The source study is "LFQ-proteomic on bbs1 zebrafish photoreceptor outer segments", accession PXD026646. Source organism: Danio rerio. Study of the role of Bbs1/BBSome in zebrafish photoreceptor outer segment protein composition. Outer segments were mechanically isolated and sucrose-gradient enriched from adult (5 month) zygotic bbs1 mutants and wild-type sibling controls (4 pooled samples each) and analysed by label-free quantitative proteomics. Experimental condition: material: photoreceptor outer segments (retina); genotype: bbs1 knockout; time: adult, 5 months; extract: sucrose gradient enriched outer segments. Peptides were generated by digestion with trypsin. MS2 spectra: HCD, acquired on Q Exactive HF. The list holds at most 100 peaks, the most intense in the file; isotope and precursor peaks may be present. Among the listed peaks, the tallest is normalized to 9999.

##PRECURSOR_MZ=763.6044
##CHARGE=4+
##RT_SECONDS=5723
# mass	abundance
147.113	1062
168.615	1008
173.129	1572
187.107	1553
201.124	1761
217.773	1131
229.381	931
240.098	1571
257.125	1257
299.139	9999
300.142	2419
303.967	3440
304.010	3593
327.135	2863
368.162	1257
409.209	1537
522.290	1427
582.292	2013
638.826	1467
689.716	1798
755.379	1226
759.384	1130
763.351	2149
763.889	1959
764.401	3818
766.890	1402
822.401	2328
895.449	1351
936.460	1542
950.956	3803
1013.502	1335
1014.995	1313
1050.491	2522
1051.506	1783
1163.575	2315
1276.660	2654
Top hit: YYSLTEM[Oxidation]TEQEQQQLIDEHFLFDK
Estimated confidence: good
Alternative assignments: none found
Precursor mass error: +1.0 ppm | Explained intensity: 57% | Protein match: Creatine kinase S-type, mitochondrial isoform X2 (ckmt2b, A0AC58JL81) | Residues: 202-225 | Order taken from the database: S3-Q10, E11-Q12, D17-F20, F22-D23
Matched peaks:
- 147.113: y1
- 173.129: SL-CO internal
- 201.124: SL internal
- 257.125: QQ internal
- 299.139: a2
- 300.142: a2 isotope
- 327.135: b2
- 409.209: y3
- 522.290: y4
- 582.292: y9++
- 766.890: y12++
- 822.401: y13-NH3++
- 895.449: y14++
- 950.956: y15-NH3++
- 1014.995: y16-H2O++
- 1050.491: y8
- 1163.575: y9
- 1276.660: y10